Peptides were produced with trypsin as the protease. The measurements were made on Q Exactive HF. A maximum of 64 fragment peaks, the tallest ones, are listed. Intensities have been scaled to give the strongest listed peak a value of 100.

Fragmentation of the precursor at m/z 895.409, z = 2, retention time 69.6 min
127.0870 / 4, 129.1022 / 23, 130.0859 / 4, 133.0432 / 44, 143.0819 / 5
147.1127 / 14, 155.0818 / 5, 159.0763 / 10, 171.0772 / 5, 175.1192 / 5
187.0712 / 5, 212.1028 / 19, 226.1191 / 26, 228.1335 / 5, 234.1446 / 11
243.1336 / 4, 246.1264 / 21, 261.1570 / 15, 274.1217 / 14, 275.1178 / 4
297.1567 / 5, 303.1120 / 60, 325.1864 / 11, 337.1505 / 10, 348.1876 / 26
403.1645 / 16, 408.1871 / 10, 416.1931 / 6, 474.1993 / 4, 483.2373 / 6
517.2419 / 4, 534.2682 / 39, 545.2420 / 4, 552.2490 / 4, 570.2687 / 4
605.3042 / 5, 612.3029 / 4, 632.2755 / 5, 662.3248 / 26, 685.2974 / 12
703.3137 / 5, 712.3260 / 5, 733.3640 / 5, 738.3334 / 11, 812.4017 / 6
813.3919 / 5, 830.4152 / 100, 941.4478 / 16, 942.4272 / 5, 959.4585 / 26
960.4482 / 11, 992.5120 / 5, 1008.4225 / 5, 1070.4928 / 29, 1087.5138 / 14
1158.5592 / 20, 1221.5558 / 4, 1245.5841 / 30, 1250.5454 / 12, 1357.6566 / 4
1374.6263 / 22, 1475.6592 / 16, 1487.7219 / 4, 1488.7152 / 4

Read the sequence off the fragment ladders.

Precursor m/z 895.409 at 2+ works out to 1788.803 Da neutral mass.

y ions read from the C-terminal end; the starting point is water plus a proton (19.018):
y1 147.1127: +128.0949 = K
y2 261.1570: +114.0443 = N
y3 348.1876: +87.0306 = S
y4 534.2682: +186.0806 = W
y5 605.3042: +71.0360 = A
y6 662.3248: +57.0206 = G
y7 733.3640: +71.0392 = A
y8 830.4152: +97.0512 = P
y9 959.4585: +129.0433 = E
y10 1087.5138: +128.0553 = Q
y11 1158.5592: +71.0454 = A
y12 1245.5841: +87.0249 = S
y13 1374.6263: +129.0422 = E
y14 1487.7219: +113.0956 = L/I
What remains between the final y ion and the whole peptide (MH+)? 302.09 = a stretch of undetermined residues

b-ion ladder, read starting at the N-terminus, from a single proton (1.007):
b2 143.0819: +142.0746 = maybe A + A
b3 303.1120: +160.0301 = C(+57.02)
b4 416.1931: +113.0811 = L/I
b5 545.2420: +129.0489 = E
b6 632.2755: +87.0335 = S
b7 703.3137: +71.0382 = A

From these steps alone: [gap 142.0746]C(cam)LESAQEPAGAWSNK. I and L are not distinguished.

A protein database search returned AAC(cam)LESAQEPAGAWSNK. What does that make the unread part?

Gap 142.0746 -> AA (142.074)
The peptide's calculated mass is 1788.810 Da.

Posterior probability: 99%
Peaks accounted for: y1-H2O 129.1022 | y1-NH3 130.0859 | Imm-C(cam) 133.0432 | b2 143.0819 | y1 147.1127 | int(SA) 159.0763 | int(PAG) 226.1191 | int(LE) 243.1336 | int(C(cam)L-CO) 246.1264 | y2 261.1570 | int(C(cam)L) 274.1217 | a3 275.1178 | int(PAGA) 297.1567 | b3 303.1120 | y3 348.1876 | int(C(cam)LE) 403.1645 | b4 416.1931 | int(AC(cam)LE) 474.1993 | int(PAGAW) 483.2373 | y4-NH3 517.2419 | y4 534.2682 | b5 545.2420 | int(PAGAWS) 570.2687 | y5 605.3042 | b6 632.2755 | y6 662.3248 | b7-H2O 685.2974 | b7 703.3137 | y7 733.3640 | y8-H2O 812.4017 | y8-NH3 813.3919 | y8 830.4152 | y9-H2O 941.4478 | y9-NH3 942.4272 | y9 959.4585 | y10-NH3 1070.4928 | y10 1087.5138 | y11 1158.5592 | y12 1245.5841 | y13 1374.6263 | y14 1487.7219 | y14 13C 1488.7152